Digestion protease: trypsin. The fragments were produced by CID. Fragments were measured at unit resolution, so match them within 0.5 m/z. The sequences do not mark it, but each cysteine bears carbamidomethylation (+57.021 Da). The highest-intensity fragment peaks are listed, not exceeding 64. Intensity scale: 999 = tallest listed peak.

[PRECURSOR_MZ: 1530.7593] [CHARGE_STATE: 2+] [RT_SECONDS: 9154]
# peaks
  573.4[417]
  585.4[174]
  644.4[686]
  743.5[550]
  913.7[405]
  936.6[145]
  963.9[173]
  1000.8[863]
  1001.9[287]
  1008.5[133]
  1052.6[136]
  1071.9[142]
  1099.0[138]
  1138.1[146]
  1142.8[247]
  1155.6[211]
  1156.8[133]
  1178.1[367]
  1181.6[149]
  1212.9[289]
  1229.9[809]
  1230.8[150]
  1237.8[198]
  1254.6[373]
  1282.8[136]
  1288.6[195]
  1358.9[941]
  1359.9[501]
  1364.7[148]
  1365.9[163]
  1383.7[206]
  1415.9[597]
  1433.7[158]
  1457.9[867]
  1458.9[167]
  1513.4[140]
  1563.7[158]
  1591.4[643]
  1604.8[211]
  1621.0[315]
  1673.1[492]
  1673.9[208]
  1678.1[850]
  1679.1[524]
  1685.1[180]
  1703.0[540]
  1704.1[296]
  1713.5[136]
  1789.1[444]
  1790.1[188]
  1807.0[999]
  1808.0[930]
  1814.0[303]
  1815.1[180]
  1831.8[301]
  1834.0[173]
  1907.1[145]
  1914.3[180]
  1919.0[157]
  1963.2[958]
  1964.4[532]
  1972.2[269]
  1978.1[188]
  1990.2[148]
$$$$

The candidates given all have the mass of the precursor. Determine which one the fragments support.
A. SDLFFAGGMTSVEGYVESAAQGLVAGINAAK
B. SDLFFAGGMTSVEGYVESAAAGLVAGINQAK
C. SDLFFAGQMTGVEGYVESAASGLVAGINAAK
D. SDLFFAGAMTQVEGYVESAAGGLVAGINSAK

Answer: C, SDLFFAGQMTGVEGYVESAASGLVAGINAAK.

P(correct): 99%
Assigned peaks: 573.4 -> y6 | 644.4 -> y7 | 743.5 -> y8 | 913.7 -> y10 | 1000.8 -> y11 | 1071.9 -> y12 | 1142.8 -> y13 | 1229.9 -> y14 | 1358.9 -> y15 | 1457.9 -> y16 | 1621.0 -> y17 | 1678.1 -> y18 | 1807.0 -> y19 | 1963.2 -> y21 | 1155.6 -> b11 | 1254.6 -> b12 | 1383.7 -> b13 | 1703.0 -> b16 | 1831.8 -> b17 | 1919.0 -> b18 | 1990.2 -> b19 | 1212.9 -> y14-NH3 | 1237.8 -> b12-NH3 | 1365.9 -> b13-H2O | 1814.0 -> b17-H2O | 1001.9 -> y11 iso1 | 1230.8 -> y14 iso1 | 1359.9 -> y15 iso1 | 1458.9 -> y16 iso1 | 1679.1 -> y18 iso1 | 1704.1 -> b16 iso1 | 1808.0 -> y19 iso1 | 1815.1 -> b17-H2O iso1 | 1964.4 -> y21 iso1